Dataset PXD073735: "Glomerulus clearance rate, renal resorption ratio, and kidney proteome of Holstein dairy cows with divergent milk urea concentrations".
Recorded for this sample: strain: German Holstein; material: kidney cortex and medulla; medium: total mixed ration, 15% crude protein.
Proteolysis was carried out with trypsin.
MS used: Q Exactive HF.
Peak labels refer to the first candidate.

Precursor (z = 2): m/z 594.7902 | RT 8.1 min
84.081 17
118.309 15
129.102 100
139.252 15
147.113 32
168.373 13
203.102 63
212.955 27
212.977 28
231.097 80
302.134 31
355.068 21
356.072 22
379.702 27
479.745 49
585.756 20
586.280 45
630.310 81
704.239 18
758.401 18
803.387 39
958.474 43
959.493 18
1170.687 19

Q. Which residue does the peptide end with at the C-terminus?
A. It is lysine (K).

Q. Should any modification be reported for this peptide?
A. No, there is none to report.

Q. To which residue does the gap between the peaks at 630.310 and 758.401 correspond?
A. The step is 128.091; lysine (K) has residue mass 128.095 and matches it.

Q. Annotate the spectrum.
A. 147.11: y1 +K, 630.31: y5, 758.40: y6 +K, 379.70: y6²⁺, 958.47: y8 +AE, 479.75: y8²⁺, 231.10: b2 +TE, 302.13: b3 +A, 129.10: y1-H2O, 203.10: a2, 586.28: precursor-NH3²⁺, 84.08: imm K-NH3

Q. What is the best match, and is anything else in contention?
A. {"TEAEKPEQEK": 0.99}

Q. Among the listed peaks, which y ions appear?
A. y1, y5, y6 and y8.

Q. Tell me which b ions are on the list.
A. b2 and b3.

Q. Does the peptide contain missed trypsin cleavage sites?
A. Zero.